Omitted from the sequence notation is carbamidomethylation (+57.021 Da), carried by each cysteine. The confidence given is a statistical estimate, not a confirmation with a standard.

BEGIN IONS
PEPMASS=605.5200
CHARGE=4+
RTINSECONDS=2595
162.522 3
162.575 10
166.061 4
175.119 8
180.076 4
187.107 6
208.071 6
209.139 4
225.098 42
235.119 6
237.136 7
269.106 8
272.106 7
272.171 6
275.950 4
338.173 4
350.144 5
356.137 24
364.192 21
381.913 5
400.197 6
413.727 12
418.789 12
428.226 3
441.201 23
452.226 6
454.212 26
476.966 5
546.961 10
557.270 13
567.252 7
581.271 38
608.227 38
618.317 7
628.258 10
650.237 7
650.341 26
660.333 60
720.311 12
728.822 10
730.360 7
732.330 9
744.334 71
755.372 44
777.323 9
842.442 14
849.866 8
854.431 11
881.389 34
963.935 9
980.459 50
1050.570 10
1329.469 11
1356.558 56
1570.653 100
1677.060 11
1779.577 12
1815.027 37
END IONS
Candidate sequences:
1. SHMHDLKDVTCDVHYENYR | 99%
Chemical formula: C102H151N31O34S2
Calculated mass: 2418.0481 Da
Explained intensity: 56%
Residues whose order the peaks leave open: S1-H2, D8-V9, C11-D12, N17-Y18
Annotated peaks: 175.119 y1, 209.139 int(VH-CO), 225.098 b2, 237.136 int(VH), 269.106 int(HM), 356.137 b3, 400.197 int(VHY), 441.201 y6(2+), 452.226 y3, 581.271 y4, 608.227 b5, 628.258 y9(2+), 720.311 b12(2+), 732.330 y17(3+), 744.334 y5, 777.323 y12-NH3(2+), 849.866 y13(2+), 881.389 y6, 963.935 y15(2+), 980.459 y7, 1356.558 y10, 1570.653 y12

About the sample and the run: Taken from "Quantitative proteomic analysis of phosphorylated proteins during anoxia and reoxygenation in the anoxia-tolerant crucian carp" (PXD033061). This sample is of Carassius carassius origin. Sample conditions: material: brain; extract: phosphopeptides (TiO2 enrichment). Proteins were proteolysed with trypsin. Recorded on Q Exactive.